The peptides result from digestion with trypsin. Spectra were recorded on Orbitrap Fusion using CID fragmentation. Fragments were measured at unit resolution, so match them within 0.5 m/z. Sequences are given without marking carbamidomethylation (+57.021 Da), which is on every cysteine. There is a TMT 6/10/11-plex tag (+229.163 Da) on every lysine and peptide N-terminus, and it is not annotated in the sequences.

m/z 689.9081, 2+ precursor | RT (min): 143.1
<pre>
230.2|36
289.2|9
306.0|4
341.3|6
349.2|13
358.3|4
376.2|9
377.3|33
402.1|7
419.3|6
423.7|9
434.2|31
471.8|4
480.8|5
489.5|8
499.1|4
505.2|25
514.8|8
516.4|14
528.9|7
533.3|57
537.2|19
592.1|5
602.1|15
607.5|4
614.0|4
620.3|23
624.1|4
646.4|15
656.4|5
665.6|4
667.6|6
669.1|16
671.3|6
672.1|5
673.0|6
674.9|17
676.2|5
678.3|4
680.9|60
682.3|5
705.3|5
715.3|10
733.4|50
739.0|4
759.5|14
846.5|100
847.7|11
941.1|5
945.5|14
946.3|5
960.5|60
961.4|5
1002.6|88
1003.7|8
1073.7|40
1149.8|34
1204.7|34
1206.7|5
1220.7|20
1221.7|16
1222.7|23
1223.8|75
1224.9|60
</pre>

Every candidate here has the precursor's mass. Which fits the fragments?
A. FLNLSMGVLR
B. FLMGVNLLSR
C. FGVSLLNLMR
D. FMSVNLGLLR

(C)
b and y ions that find a matching peak: 3 for A, 5 for B, 16 for C and 3 for D.

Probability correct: 99%
Identified fragments:
846.5,y(7)
1002.6,y(9)
680.9,prec-H2O^2
960.5,b(7)
533.3,y(4) or b(3)
733.4,b(5)
1073.7,b(8)
1204.7,b(9)
377.3,b(1)
434.2,b(2)
505.2,a(3)
620.3,b(4)
646.4,y(5)
945.5,y(8)
759.5,y(6)
349.2,a(1)
847.7,y(7)+i
423.7,y(7)^2
1003.7,y(9)+i
419.3,y(3)
961.4,b(7)+i
306.0,y(2)